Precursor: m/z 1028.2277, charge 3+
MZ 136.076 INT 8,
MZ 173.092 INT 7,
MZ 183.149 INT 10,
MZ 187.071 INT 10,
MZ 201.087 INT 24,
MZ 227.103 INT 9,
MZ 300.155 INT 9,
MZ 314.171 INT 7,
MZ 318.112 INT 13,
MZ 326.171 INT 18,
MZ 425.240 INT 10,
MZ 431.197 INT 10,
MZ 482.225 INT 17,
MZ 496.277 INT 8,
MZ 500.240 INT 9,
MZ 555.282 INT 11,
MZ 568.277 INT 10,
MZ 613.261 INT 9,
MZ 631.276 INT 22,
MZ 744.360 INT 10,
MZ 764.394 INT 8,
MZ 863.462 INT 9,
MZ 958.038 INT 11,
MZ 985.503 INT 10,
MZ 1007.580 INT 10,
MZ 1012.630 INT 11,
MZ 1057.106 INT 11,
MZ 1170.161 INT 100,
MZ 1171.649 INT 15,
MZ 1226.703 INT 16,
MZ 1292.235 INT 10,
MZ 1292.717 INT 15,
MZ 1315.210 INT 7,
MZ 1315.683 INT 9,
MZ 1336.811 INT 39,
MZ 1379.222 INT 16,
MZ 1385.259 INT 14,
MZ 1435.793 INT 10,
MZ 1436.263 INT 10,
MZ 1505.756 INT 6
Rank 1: EAIGEMLPEVVAFSSSVPLNPRLWTVLK
Certainty: fairly high
Could also be: nothing close
Mods: none
Calculated monoisotopic mass: 3081.6573 Da
Cleavages seen: 10 of 27
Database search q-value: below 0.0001
From protein: oligopeptidase A (Amuc_2167, B2UPU6)
Location: 85-112
Taxon: Akkermansia muciniphila
Measured neutral mass: 3081.661 Da
Residues whose order the peaks leave open: E1-A2, G4-E5, P8-E9, A12-V17, P18-N20, P21-K28
Matched peaks: 1012.630 -> y8; 1336.811 -> y11; 958.038 -> y17++; 1007.580 -> y18++; 1057.106 -> y19++; 1170.161 -> y21++; 1226.703 -> y22++; 1385.259 -> y25++; 201.087 -> b2; 314.171 -> b3; 500.240 -> b5; 631.276 -> b6; 744.360 -> b7; 482.225 -> b5-H2O; 613.261 -> b6-H2O; 173.092 -> a2; 187.071 -> GE internal; 227.103 -> PE internal; 300.155 -> IGE internal; 318.112 -> GEM internal; 326.171 -> PEV internal; 425.240 -> PEVV internal; 431.197 -> IGEM internal; 496.277 -> PEVVA internal

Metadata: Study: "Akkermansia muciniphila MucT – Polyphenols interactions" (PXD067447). Source species: Akkermansia muciniphila ATCC BAA-835. Sample details: strain: MucT (ATCC BAA-835); material: cells; medium: basal medium; treatment: vehicle control; time: 21 h. The proteins were cleaved with trypsin. MS instrument: Orbitrap Exploris 480 | fragmentation: HCD.